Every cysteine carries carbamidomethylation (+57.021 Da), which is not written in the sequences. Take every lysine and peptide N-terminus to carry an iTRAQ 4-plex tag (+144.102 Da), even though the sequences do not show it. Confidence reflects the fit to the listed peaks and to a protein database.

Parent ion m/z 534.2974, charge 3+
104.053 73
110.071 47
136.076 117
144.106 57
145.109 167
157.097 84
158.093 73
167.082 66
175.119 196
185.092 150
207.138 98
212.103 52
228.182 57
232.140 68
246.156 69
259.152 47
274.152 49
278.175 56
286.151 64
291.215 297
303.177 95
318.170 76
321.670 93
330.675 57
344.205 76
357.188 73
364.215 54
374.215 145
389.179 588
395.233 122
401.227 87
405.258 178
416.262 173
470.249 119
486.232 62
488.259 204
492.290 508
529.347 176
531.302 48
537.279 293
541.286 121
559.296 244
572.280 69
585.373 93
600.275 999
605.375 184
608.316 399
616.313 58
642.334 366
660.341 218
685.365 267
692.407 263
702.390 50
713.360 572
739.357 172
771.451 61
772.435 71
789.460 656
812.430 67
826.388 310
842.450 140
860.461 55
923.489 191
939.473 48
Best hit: EDPNLVPSISNK, 99%
Mods: only the fixed ones
Chemical formula: C64[13C]6H117N17[15N]2O23
Theoretical neutral mass: 1599.8712 Da
Intensity explained: 52%
Cleavages seen: 11 of 11
Precursor neutral mass: 1599.870 Da
Peak assignments: 291.215 [y1+], 405.258 [y2+], 492.290 [y3+], 605.375 [y4+], 692.407 [y5+], 789.460 [y6+], 395.233 [y6++], 274.152 [b1+], 389.179 [b2+], 486.232 [b3+], 600.275 [b4+], 713.360 [b5+], 812.430 [b6+], 771.451 [y6-H2O+], 772.435 [y6-NH3+], 246.156 [a1+], 572.280 [a4+], 685.365 [a5+], 157.097 [internal PS-CO], 167.082 [internal PS-H2O], 185.092 [internal PS], 212.103 [internal PN], 145.109 [whole tag]

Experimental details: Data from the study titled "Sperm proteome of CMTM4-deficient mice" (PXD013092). The material is from Mus musculus. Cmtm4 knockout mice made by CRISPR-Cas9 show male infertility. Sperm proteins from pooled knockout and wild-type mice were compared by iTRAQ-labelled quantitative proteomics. Conditions of this sample: material: sperm; itraq mix: Cmtm4 knockout and wild type. Proteolysis: trypsin. Measured on Q Exactive.